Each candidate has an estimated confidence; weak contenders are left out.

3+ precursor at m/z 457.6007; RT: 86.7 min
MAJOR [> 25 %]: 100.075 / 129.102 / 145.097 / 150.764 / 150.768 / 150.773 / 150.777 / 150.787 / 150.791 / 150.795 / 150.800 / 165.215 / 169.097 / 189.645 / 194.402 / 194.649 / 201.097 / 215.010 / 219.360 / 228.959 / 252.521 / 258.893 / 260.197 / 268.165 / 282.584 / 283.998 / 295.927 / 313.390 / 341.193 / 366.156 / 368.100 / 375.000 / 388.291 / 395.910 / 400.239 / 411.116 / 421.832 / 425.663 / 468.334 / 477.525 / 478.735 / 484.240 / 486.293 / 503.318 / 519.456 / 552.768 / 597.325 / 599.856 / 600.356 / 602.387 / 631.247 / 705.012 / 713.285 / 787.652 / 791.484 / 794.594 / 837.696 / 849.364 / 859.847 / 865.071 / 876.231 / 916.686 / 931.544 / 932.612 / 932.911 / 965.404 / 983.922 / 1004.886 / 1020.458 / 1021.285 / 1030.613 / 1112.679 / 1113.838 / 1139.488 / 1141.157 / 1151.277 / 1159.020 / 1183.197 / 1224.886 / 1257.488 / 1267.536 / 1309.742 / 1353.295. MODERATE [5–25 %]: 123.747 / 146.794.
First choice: ATPAVSEIVDKLK (very high)
Share of listed intensity explained: 22%; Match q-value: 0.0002; Protein match: Uncharacterized protein (CHLRE_13g581650v5, A0A2K3D0E8); Species: Chlamydomonas reinhardtii; Precursor neutral mass: 1369.780 Da
Fragment annotation: 129.102 = y1-H2O; 145.097 = a2; 194.649 = y3++; 260.197 = y2; 388.291 = y3; 400.239 = y11+++; 486.293 = y4-NH3; 503.318 = y4; 599.856 = y11++; 600.356 = y11++ isotope; 602.387 = y5; 931.544 = y8; 1030.613 = y9

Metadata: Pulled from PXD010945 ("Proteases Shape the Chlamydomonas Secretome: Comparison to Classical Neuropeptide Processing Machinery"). Sample from Chlamydomonas reinhardtii. Conditions of this sample: material: soluble secretome of mating gametes; extract: SDS-PAGE gel slice, tryptic digest. The protease used was trypsin. Instrument | Orbitrap Fusion.